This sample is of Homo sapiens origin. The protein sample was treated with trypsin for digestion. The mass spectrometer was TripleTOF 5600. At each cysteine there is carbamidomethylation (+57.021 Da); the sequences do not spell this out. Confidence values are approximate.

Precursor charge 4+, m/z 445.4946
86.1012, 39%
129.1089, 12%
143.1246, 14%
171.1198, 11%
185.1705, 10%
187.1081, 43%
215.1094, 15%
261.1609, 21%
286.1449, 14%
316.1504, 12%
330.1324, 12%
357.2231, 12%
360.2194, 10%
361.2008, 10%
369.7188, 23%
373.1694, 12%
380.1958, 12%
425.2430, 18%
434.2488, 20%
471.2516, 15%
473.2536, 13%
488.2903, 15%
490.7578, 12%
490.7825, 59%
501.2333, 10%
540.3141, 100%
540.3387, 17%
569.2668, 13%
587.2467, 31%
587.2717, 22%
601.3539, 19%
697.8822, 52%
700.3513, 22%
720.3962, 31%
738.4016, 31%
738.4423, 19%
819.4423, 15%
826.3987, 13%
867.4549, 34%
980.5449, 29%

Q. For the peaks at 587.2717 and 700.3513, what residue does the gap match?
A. Subtraction gives 113.0796, which matches the residue mass of leucine or isoleucine (L/I) (113.0841).

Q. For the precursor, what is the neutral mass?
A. 1777.949 Da, where the mass equals 4 times (m/z − 1.00728).

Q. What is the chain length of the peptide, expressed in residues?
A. Residue count: 16.

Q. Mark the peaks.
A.
- y9²⁺, 540.31
- y8²⁺, 490.78
- y12²⁺, 697.88
- y7, 867.45
- y13-H2O²⁺, 738.40
- y8, 980.54
- y6²⁺, 369.72
- b7, 700.35
- b6, 587.27
- y2, 261.16
- y4, 488.29
- y4-NH3, 471.25
- b3, 286.14
- b6-H2O, 569.27
- internal DSL, 316.15
- internal DVD, 330.13
- internal IEH, 380.20
- y3, 360.22
- y6-NH3²⁺, 361.20

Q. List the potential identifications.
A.
1. GLDVDSLVIEHIQVNK - probable